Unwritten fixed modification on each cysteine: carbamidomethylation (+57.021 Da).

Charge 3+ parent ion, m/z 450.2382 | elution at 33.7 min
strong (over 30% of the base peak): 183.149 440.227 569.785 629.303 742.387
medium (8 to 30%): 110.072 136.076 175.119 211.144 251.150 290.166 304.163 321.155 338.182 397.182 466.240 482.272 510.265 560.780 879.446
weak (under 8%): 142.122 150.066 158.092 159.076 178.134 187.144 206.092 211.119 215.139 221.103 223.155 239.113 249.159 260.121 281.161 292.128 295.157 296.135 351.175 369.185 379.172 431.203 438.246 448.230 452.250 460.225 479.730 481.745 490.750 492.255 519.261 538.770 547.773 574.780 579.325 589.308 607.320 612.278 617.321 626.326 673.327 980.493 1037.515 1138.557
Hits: {"PITGTHLYQYR": "99%"}
Theoretical neutral mass: 1347.6935 Da
Mass error: -0.6 ppm
Share of listed intensity explained: 86%
Organism: Homo sapiens
Neutral mass: 1347.693 Da
Assignments: {"629.303": "y4", "183.149": "a2", "742.387": "y5", "440.227": "y6++", "569.785": "y9++", "110.072": "H immonium", "466.240": "y3", "879.446": "y6", "175.119": "y1", "211.144": "b2", "560.780": "y9-H2O++", "251.150": "HL internal", "304.163": "b6++", "338.182": "y2", "397.182": "TGTH internal", "136.076": "Y immonium", "321.155": "y2-NH3", "1037.515": "y8", "626.326": "y10++", "239.113": "TH internal", "519.261": "y8++", "607.320": "b6", "490.750": "y7++", "223.155": "HL-CO internal", "158.092": "y1-NH3", "452.250": "b5-H2O", "292.128": "YQ internal", "448.230": "y3-H2O", "296.135": "GTH internal", "617.321": "y10-H2O++", "159.076": "TG internal", "215.139": "IT internal", "187.144": "IT-CO internal", "589.308": "b6-H2O", "612.278": "y4-NH3", "211.119": "TH-CO internal", "481.745": "y7-H2O++", "221.103": "TH-H2O internal", "579.325": "a6", "980.493": "y7", "295.157": "b6-H2O++", "1138.557": "y9"}

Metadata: Biological source: Homo sapiens. Protein cleavage by trypsin. Note that fragmentation was by HCD.